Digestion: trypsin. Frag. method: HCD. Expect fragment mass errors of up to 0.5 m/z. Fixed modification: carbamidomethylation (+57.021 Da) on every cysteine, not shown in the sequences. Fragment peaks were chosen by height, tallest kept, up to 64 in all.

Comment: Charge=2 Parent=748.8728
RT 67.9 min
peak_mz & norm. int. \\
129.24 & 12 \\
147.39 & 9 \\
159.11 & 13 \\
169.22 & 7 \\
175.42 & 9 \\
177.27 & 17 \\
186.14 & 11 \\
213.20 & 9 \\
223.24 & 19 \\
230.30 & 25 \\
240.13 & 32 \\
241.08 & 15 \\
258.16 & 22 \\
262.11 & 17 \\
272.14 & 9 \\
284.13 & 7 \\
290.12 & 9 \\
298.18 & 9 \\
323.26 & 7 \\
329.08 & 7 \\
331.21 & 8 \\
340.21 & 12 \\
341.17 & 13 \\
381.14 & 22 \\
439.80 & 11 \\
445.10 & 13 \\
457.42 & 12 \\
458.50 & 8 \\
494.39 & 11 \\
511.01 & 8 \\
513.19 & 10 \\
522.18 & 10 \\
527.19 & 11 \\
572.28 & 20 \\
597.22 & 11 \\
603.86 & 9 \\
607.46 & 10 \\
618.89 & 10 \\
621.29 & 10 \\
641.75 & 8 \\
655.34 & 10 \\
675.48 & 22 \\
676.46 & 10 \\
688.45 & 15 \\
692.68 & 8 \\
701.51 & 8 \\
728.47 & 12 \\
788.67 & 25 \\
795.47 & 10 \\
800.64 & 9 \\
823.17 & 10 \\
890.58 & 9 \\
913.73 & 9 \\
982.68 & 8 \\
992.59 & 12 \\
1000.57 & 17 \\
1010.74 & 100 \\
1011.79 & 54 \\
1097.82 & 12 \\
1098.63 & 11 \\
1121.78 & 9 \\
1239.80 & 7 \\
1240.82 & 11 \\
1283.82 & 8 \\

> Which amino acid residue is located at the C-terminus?
Arginine, i.e. R.

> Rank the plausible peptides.
EQTQPLIDYYAR (99%)

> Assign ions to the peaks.
  572.28 y4
  800.64 y6
  913.73 y7
  457.42 y7++
  1010.74 y8
  1239.80 y10
  258.16 b2
  992.59 y8-H2O
  240.13 b2-H2O
  341.17 b3-H2O
  230.30 a2
  331.21 a3
  1011.79 y8 M+1

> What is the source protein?
Adenylate kinase (adk, Q9RSK7), residues 161 to 172.

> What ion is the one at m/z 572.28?
It is y4 at m/z 572.28: the last 4 residues (YYAR), charge 1+.

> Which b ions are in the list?
b2.

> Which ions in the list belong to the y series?
y4, y6, y7, y8 and y10.